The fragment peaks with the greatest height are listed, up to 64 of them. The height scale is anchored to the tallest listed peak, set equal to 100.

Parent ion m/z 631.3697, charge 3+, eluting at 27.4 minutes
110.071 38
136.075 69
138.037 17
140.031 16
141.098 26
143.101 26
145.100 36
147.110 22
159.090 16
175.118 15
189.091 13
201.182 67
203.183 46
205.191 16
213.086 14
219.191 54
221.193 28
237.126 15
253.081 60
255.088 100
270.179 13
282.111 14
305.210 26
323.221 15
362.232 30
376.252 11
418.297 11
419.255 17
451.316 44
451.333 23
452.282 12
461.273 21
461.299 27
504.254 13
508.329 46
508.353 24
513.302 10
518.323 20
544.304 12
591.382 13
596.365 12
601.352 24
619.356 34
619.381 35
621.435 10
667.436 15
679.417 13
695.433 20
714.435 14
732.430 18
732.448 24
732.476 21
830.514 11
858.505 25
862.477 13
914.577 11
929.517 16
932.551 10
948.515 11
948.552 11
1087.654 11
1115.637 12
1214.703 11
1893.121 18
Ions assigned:
y1	451.316
b1	362.232
b2	461.299
b3	518.323
b5	732.448
b4-18	601.352
b5-18	714.435
imm Y	136.075
whole tag	305.210
Assignment: (+304.21)-GVGTILSTYTSGK(+304.21), confident
PTMs: an iTRAQ 8-plex tag on the N-terminus and an iTRAQ 8-plex tag on K13
Chemical formula: C70[13C]14H142N20[15N]2O26
Mass error: -0.2 ppm
Bond coverage: 5 of 12
Stretches of unproven order: T4-I5, L6-G12

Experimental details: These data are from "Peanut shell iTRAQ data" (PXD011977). The sample derives from Arachis hypogaea. Sample details: run type: fraction series; material: shell; extract: high-pH reversed-phase peptide fraction; itraq channels: mixed treatment conditions. The proteins underwent trypsin digestion. The instrument was TripleTOF 5600.